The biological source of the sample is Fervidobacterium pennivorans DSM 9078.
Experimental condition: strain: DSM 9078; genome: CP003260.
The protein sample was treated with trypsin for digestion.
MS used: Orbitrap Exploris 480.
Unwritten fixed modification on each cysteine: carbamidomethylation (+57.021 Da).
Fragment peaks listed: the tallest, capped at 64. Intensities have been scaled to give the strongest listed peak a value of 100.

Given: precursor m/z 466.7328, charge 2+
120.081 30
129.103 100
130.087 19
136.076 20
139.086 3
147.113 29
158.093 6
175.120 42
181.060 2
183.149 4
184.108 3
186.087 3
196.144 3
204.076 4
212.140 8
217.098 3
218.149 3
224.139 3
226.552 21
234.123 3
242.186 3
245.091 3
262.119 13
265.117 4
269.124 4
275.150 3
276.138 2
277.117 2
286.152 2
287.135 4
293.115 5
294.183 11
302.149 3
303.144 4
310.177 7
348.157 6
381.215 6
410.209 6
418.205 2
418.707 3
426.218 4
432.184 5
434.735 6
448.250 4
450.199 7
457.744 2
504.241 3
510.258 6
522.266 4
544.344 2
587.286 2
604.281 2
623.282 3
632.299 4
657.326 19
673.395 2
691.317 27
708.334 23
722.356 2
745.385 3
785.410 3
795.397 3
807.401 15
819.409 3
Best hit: M[Oxidation]KFEAYK
P(correct): 99%
Elemental formula: C43H65N9O12S
Monoisotopic mass: 931.4473 Da
Mass error: +4.0 ppm
Source protein: Acyl-CoA hydrolase (Ferpe_0538, H9UAY3)
Protein positions: 91-97
Organism: Fervidobacterium pennivorans
Neutral mass: 931.451 Da
Order taken from the database: M1-K2
Identified fragments: 147.113 -> y1 | 310.177 -> y2 | 381.215 -> y3 | 510.258 -> y4 | 657.326 -> y5 | 276.138 -> b2 | 623.282 -> b5 | 129.103 -> y1-H2O | 130.087 -> y1-NH3 | 212.140 -> b2-CH4SO | 303.144 -> b5-H2O++ | 722.356 -> b6-CH4SO | 434.735 -> precursor-CH4SO++ | 348.157 -> FEA internal | 120.081 -> Imm-F | 136.076 -> Imm-Y